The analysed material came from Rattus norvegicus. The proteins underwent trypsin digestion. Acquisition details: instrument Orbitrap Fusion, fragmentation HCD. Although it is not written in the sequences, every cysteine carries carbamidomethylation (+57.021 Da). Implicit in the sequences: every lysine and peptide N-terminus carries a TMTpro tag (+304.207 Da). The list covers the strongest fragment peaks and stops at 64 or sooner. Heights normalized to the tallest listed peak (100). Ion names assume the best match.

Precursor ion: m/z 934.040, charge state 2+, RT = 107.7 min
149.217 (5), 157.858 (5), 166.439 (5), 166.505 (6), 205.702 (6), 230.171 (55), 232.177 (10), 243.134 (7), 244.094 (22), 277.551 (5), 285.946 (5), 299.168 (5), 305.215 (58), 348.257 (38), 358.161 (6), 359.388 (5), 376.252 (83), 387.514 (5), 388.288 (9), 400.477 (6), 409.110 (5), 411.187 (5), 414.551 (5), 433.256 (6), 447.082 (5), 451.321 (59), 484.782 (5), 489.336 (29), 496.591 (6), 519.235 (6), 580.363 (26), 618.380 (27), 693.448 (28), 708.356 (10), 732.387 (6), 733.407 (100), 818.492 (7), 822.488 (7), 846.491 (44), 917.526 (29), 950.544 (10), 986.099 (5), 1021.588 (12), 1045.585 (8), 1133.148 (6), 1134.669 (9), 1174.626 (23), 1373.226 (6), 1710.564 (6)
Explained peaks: 451.321 y1+ | 580.363 y2+ | 693.448 y3+ | 822.488 y4+ | 950.544 y5+ | 1021.588 y6+ | 1134.669 y7+ | 376.252 b1+ | 489.336 b2+ | 618.380 b3+ | 733.407 b4+ | 846.491 b5+ | 917.526 b6+ | 1045.585 b7+ | 1174.626 b8+ | 348.257 a1+ | 818.492 a5+ | 243.134 internal LE | 358.161 internal LED | 305.215 intact tag
Best hit: ALEDLAQELEK 99%
PTMs: only the fixed ones | Explained intensity: 72% | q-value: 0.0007 | Neutral mass: 1866.065 Da | Order taken from the database: none